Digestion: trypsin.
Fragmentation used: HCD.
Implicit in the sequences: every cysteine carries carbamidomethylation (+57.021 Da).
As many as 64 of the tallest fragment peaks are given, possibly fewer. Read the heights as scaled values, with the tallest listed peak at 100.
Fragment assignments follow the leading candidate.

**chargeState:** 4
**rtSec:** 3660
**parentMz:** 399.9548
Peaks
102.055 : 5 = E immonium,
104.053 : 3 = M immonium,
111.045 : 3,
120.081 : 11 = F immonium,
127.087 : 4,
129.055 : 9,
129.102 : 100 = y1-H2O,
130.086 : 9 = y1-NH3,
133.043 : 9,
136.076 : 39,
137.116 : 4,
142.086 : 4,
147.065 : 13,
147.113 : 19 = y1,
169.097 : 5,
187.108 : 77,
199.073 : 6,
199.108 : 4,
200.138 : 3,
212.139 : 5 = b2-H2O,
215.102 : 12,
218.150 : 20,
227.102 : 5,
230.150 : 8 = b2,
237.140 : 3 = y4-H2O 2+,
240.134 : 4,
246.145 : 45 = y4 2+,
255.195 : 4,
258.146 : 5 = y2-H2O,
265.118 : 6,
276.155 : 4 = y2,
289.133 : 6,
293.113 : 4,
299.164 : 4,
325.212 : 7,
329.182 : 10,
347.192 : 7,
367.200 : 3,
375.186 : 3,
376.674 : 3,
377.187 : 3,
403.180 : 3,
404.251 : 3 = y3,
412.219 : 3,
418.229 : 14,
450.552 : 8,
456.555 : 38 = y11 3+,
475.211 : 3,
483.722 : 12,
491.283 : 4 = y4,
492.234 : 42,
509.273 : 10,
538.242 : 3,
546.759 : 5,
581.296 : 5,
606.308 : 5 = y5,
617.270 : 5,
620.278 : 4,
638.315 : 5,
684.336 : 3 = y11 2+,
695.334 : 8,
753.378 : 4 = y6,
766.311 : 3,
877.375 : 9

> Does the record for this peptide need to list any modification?
No, nothing to report.

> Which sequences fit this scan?
- TKPEEKMFDSKEK	almost certain

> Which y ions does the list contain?
y1, y2, y3, y4, y5, y6 and y11.

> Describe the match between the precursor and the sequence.
Computed m/z 399.9539, giving +2.2 ppm error.